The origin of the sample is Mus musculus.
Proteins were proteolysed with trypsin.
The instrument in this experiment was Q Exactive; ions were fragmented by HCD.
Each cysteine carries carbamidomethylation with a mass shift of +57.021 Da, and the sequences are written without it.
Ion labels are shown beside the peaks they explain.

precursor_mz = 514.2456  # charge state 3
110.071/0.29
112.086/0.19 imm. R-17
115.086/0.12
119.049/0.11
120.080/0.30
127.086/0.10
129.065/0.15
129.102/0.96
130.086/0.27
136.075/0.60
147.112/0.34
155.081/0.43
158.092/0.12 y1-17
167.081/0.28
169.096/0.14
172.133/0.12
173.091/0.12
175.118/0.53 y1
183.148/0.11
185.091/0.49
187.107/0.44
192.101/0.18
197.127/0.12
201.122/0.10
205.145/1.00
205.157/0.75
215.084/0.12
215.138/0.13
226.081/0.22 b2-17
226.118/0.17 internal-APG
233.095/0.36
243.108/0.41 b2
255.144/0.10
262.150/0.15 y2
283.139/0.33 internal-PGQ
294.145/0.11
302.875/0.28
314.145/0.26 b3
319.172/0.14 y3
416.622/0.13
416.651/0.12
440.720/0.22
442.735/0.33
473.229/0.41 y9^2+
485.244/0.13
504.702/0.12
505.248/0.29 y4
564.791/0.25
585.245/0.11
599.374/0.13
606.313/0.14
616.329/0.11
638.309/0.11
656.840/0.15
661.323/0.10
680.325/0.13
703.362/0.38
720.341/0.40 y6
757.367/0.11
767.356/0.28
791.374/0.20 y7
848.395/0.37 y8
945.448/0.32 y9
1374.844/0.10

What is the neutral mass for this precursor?
1539.715 Da, obtained as 3 × (m/z − 1.00728).

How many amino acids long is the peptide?
Residue count: 15.

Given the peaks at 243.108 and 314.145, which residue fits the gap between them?
The separation is 71.037, consistent with alanine (A) at residue mass 71.037.

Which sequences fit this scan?
NQAPGQPGASQWGSR [very strong, 99%]